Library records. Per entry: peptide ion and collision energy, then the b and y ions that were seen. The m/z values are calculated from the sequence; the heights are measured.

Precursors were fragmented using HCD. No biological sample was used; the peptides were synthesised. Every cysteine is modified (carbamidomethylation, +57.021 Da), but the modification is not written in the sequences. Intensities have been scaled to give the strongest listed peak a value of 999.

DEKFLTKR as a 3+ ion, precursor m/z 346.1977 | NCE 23
(175.12 125) [y1]
(202.63 125) [y3++]
(245.08 125) [b2]
(303.21 250) [y2]
(332.71 250) [y5++]
(396.76 999) [y6++]
(404.26 625) [y3]
(461.28 375) [y7++]
(520.24 375) [b4]
(664.41 125) [y5]

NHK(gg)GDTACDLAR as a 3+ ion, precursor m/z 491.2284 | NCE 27
(175.12 50) [y1]
(246.16 90) [y2]
(252.11 120) [b2]
(317.65 220) [y5++]
(333.65 30) [b5++]
(353.17 50) [y6++]
(359.24 180) [y3]
(384.18 50) [b6++]
(403.69 40) [y7++]
(419.69 140) [b7++]
(474.27 450) [y4]
(494.25 40) [b3]
(499.71 40) [b8++]
(551.27 20) [b4]
(557.22 50) [b9++]
(610.79 110) [y10++]
(613.76 10) [b10++]
(634.30 999) [y5]
(649.28 20) [b11++]
(666.30 150) [b5]
(679.32 140) [y11++]
(705.33 210) [y6]
(767.34 50) [b6]
(806.38 50) [y7]
(838.38 90) [b7]
(978.43 20) [y9]
(1113.44 10) [b9]

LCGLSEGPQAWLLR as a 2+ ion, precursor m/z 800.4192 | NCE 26
(175.12 130) [y1]
(274.12 420) [b2]
(288.20 130) [y2]
(331.14 609) [b3]
(401.29 240) [y3]
(444.23 210) [b4]
(531.26 60) [b5]
(578.81 30) [y10++]
(587.37 220) [y4]
(658.40 130) [y5]
(660.30 110) [b6]
(663.86 30) [y12++]
(717.32 80) [b7]
(743.88 260) [y13++]
(786.46 20) [y6]
(883.51 450) [y7]
(940.54 959) [y8]
(942.43 40) [b9]
(1013.47 60) [b10]
(1069.58 440) [y9]
(1156.61 999) [y10]
(1199.55 50) [b11]
(1269.69 100) [y11]
(1312.64 20) [b12]
(1326.72 639) [y12]
(1425.72 20) [b13]
(1486.75 10) [y13]

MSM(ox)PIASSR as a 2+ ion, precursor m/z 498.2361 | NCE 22
(219.08 51) [b2]
(315.68 38) [y6++]
(349.18 38) [y3]
(366.12 215) [b3]
(389.20 379) [y7++]
(420.22 89) [y4]
(432.72 114) [y8++]
(533.30 25) [y5]
(576.25 25) [b5]
(630.36 999) [y6]
(777.39 63) [y7]
(864.42 63) [y8]

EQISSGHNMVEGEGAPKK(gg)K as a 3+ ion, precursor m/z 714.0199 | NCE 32
(147.11 50) [y1]
(258.11 679) [b2]
(307.70 210) [y4++]
(343.22 50) [y5++]
(371.19 60) [b3]
(371.73 140) [y6++]
(389.25 280) [y2]
(436.25 50) [y7++]
(464.76 170) [y8++]
(517.35 40) [y3]
(529.29 80) [y9++]
(614.40 999) [y4]
(685.44 110) [y5]
(701.36 100) [y12++]
(742.46 450) [y6]
(769.89 110) [y13++]
(798.40 180) [y14++]
(841.92 320) [y15++]
(871.50 120) [y7]
(885.43 879) [y16++]
(928.52 460) [y8]
(941.98 659) [y17++]
(984.42 90) [b9]
(1057.56 440) [y9]
(1083.49 70) [b10]
(1156.63 120) [y10]
(1269.55 70) [b12]
(1287.67 90) [y11]
(1401.72 120) [y12]

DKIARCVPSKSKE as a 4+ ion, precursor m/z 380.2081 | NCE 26
(148.06 105) [y1]
(244.13 53) [b2]
(338.19 158) [y6++]
(363.19 210) [y3]
(364.19 53) [y9+++]
(372.69 53) [b6++]
(387.87 210) [y10+++]
(422.23 263) [b7++]
(425.57 999) [y11+++]
(457.59 158) [b12+++]
(468.27 105) [y12+++]
(491.28 105) [y4]
(578.31 105) [y5]
(675.37 105) [y6]

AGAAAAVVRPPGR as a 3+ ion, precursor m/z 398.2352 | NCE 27
(129.07 170) [b2]
(175.12 30) [y1]
(200.10 160) [b3]
(271.14 50) [b4]
(341.21 40) [y6++]
(342.18 20) [b5]
(390.75 90) [y7++]
(426.26 360) [y8++]
(461.78 779) [y9++]
(497.30 939) [y10++]
(532.82 639) [y11++]
(561.33 999) [y12++]

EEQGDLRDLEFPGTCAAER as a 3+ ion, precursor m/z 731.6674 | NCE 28
(175.12 110) [y1]
(259.09 50) [b2]
(431.20 999) [y8++]
(446.24 70) [y4]
(504.73 190) [y9++]
(593.27 30) [b10++]
(606.27 90) [y5]
(666.81 80) [b11++]
(707.31 40) [y6]
(715.33 40) [b12++]
(761.36 30) [y13++]
(764.34 230) [y7]
(817.90 130) [y14++]
(861.39 839) [y8]
(875.41 80) [y15++]
(903.93 210) [y16++]
(967.95 170) [y17++]
(1008.46 120) [y9]
(1185.54 170) [b10]
(1332.61 190) [b11]

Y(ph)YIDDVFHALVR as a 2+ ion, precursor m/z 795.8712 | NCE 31
(175.12 260) [y1]
(274.19 140) [y2]
(371.72 50) [y6++]
(387.27 170) [y3]
(407.10 589) [b2]
(421.26 60) [y7++]
(458.31 340) [y4]
(478.77 130) [y8++]
(520.18 100) [b3]
(536.28 280) [y9++]
(592.82 460) [y10++]
(595.37 460) [y5]
(635.21 40) [b4]
(674.36 160) [y11++]
(742.44 769) [y6]
(750.24 80) [b5]
(841.50 350) [y7]
(849.31 60) [b6]
(956.53 400) [y8]
(996.38 20) [b7]
(1071.56 999) [y9]
(1133.43 80) [b8]
(1184.64 390) [y10]
(1204.47 70) [b9]
(1317.56 40) [b10]
(1416.62 40) [b11]

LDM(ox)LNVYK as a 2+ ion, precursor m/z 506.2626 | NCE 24
(147.11 437) [y1]
(229.12 812) [b2]
(310.18 624) [y2]
(376.15 375) [b3]
(392.21 375) [y6++]
(409.24 187) [y3]
(449.72 312) [y7++]
(489.24 125) [b4]
(523.29 437) [y4]
(603.28 62) [b5]
(636.37 437) [y5]
(702.35 187) [b6]
(783.41 874) [y6]
(898.43 999) [y7]

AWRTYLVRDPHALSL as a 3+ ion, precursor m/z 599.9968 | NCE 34
(110.07 220) [immonium H]
(132.10 80) [y1]
(219.13 150) [y2]
(258.12 10) [b2]
(332.22 10) [y3]
(414.22 10) [b3]
(523.80 50) [b8++]
(581.31 999) [b9++]
(629.84 430) [b10++]
(637.37 30) [y6]
(678.34 20) [b5]
(698.37 320) [b11++]
(733.89 190) [b12++]
(790.43 40) [b13++]
(791.42 30) [b6]
(890.49 20) [b7]
(1161.62 10) [b9]

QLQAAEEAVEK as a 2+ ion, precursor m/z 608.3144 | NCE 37
(147.11 402) [y1]
(242.15 458) [b2]
(276.16 597) [y2]
(370.21 194) [b3]
(375.22 472) [y3]
(446.26 541) [y4]
(575.30 416) [y5]
(704.35 472) [y6]
(775.38 694) [y7]
(846.42 999) [y8]
(974.48 347) [y9]
(1087.56 55) [y10]